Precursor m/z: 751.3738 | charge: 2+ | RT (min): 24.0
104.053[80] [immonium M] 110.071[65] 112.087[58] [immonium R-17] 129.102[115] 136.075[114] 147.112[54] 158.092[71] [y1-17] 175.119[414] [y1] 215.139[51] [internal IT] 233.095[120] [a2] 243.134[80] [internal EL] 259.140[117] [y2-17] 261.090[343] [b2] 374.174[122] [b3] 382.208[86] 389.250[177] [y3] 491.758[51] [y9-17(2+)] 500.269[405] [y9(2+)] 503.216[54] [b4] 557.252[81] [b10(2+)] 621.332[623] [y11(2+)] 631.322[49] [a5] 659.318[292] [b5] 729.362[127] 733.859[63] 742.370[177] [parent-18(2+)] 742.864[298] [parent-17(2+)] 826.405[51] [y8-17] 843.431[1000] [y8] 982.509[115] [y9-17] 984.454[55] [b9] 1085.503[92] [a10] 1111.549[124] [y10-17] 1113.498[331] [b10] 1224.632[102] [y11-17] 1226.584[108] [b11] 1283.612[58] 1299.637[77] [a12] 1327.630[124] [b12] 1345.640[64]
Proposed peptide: MELERPGGNEITR 99%
Formula: C61H104N20O22S | Theoretical neutral mass: 1500.7355 Da | Mass error: -1.6 ppm | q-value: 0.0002 | From protein: Fibrinogen alpha chain (FGA, P02671) | Position in protein: 259-271 | Neutral mass: 1500.733 Da

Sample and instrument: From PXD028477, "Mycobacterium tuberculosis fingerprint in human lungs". The study's record names Homo sapiens and Mycobacterium tuberculosis H37Rv. Conditions of this sample: material: exhaled breath condensate; extract: total protein, trypsin digest. The protease used was trypsin. The peptides were measured on Q Exactive HF-X.